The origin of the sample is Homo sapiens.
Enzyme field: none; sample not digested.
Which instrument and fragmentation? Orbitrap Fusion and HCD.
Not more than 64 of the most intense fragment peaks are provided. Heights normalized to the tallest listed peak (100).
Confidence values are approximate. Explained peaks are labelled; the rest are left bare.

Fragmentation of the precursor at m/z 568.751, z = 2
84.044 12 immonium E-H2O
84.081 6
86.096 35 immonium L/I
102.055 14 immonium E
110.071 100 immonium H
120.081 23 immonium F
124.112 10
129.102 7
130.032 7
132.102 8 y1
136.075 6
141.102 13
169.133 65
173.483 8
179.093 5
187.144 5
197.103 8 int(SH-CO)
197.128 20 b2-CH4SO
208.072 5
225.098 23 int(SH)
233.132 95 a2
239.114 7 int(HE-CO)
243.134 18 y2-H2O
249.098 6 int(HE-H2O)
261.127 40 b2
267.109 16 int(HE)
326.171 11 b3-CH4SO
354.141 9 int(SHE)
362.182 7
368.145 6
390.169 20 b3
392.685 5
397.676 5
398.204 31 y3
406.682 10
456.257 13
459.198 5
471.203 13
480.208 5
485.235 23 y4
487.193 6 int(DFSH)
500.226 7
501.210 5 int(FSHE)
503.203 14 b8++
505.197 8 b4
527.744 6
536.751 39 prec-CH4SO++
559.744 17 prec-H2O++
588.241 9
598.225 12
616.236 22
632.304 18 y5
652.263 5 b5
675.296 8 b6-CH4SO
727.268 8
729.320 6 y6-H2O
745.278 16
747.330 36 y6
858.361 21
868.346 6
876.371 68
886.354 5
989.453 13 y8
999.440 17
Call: M[Oxidation]LEDFSHEL (almost certain)
Mods: oxidation on M1 | Molecular formula: C49H73N11O18S | Monoisotopic mass: 1135.4856 Da | Protein: Syntaxin-6 (STX6, O43752) | Location: 200-208 | Precursor neutral mass: 1135.487 Da | Order taken from the database: H7-E8